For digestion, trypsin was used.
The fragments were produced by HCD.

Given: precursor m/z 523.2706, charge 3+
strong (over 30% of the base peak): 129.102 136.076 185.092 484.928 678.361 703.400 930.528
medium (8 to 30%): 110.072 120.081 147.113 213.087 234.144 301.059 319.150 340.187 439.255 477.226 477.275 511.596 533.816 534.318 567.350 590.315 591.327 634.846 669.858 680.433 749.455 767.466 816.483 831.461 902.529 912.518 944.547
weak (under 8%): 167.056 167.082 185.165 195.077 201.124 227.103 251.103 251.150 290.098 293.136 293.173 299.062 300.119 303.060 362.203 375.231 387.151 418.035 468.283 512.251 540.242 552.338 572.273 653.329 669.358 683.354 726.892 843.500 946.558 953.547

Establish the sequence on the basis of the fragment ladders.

The precursor, m/z 523.2706 with charge state 3+, has neutral mass 1566.790 Da.

y-ion ladder, read starting at the C-terminus, from H2O plus a proton (19.018):
y1 147.113: +128.095 = K
y2 234.144: +87.031 = S
y3 362.203: +128.059 = Q
y4 477.226: +115.023 = D
y5 590.315: +113.089 = L/I
y6 703.400: +113.085 = L/I
y7 816.483: +113.083 = L/I
y8 953.547: +137.064 = H
MH+ exceeds the last y ion by 614.25, corresponding to an unassigned stretch

b ladder as read from the N-terminus, with a proton (1.007) as the base:
b2 213.087: +212.080 = a gap (could be D + P, in either order)
b3 300.119: +87.032 = S
b4 387.151: +87.032 = S

Between the cleavages of b 387.151 and y 953.547, by the precursor mass: 228.11 = a gap (could be D + L/I, or E + V, or M + P, in either order)

Putting the steps together: {212.080}SS{228.11}HLLLDQSK. This is not a full sequence. Any L could be I.

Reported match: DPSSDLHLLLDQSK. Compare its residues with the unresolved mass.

Gap 212.080 -> DP (212.080)
Gap 228.11 -> DL (228.111)
Peptide mass: 1566.789 Da (calculated).

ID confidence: 99%
Assignments: 129.102 = y1-H2O, 185.092 = a2, 678.361 = y12++, 484.928 = y13+++, 703.400 = y6, 816.483 = y7, 590.315 = y5, 110.072 = imm(H), 213.087 = b2, 634.846 = y11++, 591.327 = y10++, 534.318 = y9++ M+1, 533.816 = y9++, 477.275 = y8++, 147.113 = y1, 234.144 = y2, 477.226 = y4, 669.858 = y12-H2O++ M+1, 953.547 = y8, 362.203 = y3, 726.892 = y13++, 195.077 = b2-H2O, 290.098 = internal SSD, 387.151 = b4, 669.358 = y12-H2O++, 300.119 = b3